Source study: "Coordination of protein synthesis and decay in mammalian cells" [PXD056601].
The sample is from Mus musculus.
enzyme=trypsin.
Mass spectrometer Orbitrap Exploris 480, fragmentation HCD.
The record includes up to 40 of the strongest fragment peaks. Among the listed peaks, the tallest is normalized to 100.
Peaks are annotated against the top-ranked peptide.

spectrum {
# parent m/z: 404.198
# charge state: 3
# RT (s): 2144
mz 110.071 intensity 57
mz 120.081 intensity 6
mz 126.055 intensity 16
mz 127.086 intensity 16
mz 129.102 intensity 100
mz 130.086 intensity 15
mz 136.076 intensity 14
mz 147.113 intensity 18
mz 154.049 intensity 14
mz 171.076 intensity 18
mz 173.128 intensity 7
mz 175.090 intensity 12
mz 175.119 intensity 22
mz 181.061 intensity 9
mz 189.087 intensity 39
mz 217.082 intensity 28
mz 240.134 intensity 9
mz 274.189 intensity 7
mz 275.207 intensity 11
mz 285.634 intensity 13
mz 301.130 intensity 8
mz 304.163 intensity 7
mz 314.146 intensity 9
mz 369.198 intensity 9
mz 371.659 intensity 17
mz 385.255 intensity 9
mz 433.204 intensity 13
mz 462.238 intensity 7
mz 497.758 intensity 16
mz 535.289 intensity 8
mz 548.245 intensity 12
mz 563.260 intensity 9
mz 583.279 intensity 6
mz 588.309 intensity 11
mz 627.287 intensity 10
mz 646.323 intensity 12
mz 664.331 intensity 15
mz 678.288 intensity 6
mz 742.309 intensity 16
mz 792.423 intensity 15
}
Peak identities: 129.102 y1-H2O; 130.086 y1-NH3; 147.113 y1; 189.087 a2; 217.082 b2; 275.207 y2; 462.238 y7 2+; 497.758 y8 2+; 535.289 y4; 646.323 y5-H2O; 664.331 y5; 792.423 y6
Proposed peptide: SEAMKEMEKK
Conf.: confident
PTMs: none; Molecular formula: C49H87N13O18S2; Calculated monoisotopic mass: 1209.5733 Da; Intensity explained: 44%; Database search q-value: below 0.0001; Protein's organism: Mus musculus; Precursor neutral mass: 1209.572 Da; Order taken from the database: S1-E2, M7-E8